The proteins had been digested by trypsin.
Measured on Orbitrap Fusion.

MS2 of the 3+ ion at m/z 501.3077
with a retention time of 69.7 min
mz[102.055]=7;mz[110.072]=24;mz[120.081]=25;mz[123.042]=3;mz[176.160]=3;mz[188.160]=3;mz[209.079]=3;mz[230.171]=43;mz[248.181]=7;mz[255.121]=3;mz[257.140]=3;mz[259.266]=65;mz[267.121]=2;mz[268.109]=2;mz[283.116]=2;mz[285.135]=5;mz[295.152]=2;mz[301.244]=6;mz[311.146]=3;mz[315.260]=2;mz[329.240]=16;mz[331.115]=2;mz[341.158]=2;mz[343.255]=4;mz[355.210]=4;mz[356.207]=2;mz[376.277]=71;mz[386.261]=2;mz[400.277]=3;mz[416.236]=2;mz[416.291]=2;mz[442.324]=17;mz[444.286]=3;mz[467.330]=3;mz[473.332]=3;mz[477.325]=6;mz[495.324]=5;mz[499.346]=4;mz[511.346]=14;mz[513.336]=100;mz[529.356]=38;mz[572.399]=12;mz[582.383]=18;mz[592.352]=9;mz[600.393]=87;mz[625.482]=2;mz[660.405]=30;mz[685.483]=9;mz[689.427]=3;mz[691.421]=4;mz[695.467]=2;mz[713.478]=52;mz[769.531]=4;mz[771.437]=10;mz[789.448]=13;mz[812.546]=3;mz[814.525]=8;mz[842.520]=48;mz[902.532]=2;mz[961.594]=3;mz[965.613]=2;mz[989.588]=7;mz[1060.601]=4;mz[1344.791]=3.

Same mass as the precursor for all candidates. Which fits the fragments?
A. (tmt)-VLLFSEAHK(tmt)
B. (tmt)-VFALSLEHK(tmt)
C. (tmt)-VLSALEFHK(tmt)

Option C, (tmt)-VLSALEFHK(tmt).

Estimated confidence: 0.99
Assignments: 102.06 = immonium E; 110.07 = immonium H; 120.08 = immonium F; 230.17 = whole tag; 257.14 = int(FH-CO); 285.14 = int(FH); 301.24 = a1+; 329.24 = b1+; 376.28 = y1+; 442.32 = b2+; 495.32 = y2-H2O+; 511.35 = b3-H2O+; 513.34 = y2+; 529.36 = b3+; 572.40 = a4+; 582.38 = b4-H2O+; 600.39 = b4+; 660.41 = y3+; 685.48 = a5+; 695.47 = b5-H2O+; 713.48 = b5+; 771.44 = y4-H2O+; 789.45 = y4+; 814.53 = a6+; 842.52 = b6+; 902.53 = y5+; 961.59 = a7+; 989.59 = b7+; 1060.60 = y7+